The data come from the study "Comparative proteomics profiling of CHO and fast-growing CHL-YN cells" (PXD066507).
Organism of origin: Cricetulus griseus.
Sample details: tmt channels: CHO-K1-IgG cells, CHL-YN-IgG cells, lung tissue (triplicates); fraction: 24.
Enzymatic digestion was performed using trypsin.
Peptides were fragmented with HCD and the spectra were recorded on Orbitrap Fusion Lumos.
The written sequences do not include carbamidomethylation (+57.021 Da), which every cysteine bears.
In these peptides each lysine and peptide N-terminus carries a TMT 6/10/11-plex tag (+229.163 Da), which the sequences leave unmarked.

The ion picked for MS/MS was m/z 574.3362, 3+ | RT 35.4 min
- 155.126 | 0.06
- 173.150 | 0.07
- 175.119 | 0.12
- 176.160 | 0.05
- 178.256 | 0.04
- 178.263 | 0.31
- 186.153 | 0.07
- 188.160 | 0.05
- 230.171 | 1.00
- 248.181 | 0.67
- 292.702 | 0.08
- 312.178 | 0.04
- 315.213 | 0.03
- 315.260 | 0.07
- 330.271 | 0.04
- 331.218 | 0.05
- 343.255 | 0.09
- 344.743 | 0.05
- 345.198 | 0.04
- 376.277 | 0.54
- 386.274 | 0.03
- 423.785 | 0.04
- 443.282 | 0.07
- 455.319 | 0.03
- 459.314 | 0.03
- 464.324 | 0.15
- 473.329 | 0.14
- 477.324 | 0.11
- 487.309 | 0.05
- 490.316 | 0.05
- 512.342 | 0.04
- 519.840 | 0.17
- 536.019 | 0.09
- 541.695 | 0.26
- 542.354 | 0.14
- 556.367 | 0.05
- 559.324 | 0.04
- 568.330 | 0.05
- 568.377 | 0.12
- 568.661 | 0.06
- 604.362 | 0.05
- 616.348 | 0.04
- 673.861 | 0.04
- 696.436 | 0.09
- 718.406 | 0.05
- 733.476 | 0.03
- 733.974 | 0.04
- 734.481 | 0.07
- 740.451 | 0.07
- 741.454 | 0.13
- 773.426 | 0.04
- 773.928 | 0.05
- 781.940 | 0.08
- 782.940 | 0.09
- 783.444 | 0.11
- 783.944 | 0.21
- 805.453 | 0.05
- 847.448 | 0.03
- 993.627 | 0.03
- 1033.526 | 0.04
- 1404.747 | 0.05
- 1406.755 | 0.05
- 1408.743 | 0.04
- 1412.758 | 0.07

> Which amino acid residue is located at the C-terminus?
The residue is lysine (K).

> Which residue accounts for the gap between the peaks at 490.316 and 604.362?
The residue mass of asparagine (N) is 114.043, which matches the gap of 114.046.

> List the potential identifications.
#1 TKWENNNK, 0.99

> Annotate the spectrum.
[(376.277, "y1"), (490.316, "y2"), (604.362, "y3"), (718.406, "y4"), (847.448, "y5"), (1033.526, "y6"), (331.218, "b1"), (344.743, "b2 2+"), (559.324, "b5 2+"), (616.348, "b6 2+"), (568.330, "precursor-H2O 3+"), (568.661, "precursor-NH3 3+"), (230.171, "cleaved tag")]

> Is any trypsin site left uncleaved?
Number missed: 1, directly after K2.

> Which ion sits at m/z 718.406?
The peak at m/z 718.406 is y4: the last 4 residues (NNNK), charge 1+.